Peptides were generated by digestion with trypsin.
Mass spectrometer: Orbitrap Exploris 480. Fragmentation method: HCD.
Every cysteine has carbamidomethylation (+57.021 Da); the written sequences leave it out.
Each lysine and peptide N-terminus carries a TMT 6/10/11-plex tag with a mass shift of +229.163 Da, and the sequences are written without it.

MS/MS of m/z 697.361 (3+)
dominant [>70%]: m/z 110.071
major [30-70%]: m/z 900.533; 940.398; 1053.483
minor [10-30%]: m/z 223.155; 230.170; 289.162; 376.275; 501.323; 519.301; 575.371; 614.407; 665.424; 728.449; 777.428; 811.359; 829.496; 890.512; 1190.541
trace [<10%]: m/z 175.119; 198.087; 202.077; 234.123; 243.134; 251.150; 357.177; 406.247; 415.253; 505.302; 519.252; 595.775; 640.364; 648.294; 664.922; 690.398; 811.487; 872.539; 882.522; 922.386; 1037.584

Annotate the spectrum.
175.119 = y1 +R; 289.162 = y2 +N; 519.252 = y4 +TE; 648.294 = y5 +E; 811.359 = y6 +Y; 940.398 = y7 +E; 1053.483 = y8 +I; 1190.541 = y9 +H; 595.775 = y9^2+; 501.323 = b3 +GIT; 614.407 = b4 +I; 728.449 = b5 +N; 829.496 = b6 +T; 900.533 = b7 +A; 1037.584 = b8 +H; 519.301 = b8^2+; 640.364 = b10^2+ +IE; 922.386 = y7-18; 811.487 = b6-18; 882.522 = b7-18; 872.539 = a7; 223.155 = HI-28 internal; 243.134 = IE internal; 251.150 = HI internal; 110.071 = immonium H; 230.170 = intact tag

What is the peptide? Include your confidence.
GITINTAHIEYETENR (prob. 99%)

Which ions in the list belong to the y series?
y1, y2, y4, y5, y6, y7, y8 and y9.